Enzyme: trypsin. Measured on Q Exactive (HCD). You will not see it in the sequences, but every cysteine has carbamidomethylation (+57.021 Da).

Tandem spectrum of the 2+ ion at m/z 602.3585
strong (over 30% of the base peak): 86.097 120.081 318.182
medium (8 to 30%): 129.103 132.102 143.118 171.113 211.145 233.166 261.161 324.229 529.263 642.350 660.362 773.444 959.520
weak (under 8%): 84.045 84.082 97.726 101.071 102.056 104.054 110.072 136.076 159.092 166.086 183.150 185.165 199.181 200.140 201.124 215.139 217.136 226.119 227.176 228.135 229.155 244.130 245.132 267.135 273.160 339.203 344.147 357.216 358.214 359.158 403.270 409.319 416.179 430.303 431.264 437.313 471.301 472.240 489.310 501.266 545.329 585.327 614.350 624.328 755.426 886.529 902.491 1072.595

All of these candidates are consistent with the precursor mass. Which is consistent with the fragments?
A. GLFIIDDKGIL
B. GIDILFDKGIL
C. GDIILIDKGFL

It's A: GLFIIDDKGIL. Totals of matched b and y ions: 12 for A, 7 for B and 2 for C.

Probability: 99%
Annotated peaks: 120.081 immonium F, 86.097 immonium L/I, 318.182 b3, 773.444 y7, 233.166 int LF-CO, 143.118 a2, 642.350 y6-H2O, 660.362 y6, 171.113 b2, 132.102 y1, 261.161 int LF, 959.520 b9, 227.176 y2-H2O, 84.082 immonium K-NH3, 886.529 y8, 431.264 b4, 755.426 y7-H2O, 545.329 y5, 244.130 int DK, 430.303 y4, 416.179 int DDKG, 472.240 int IDDK, 359.158 int DDK, 403.270 a4, 1072.595 b10, 902.491 b8, 344.147 int IDD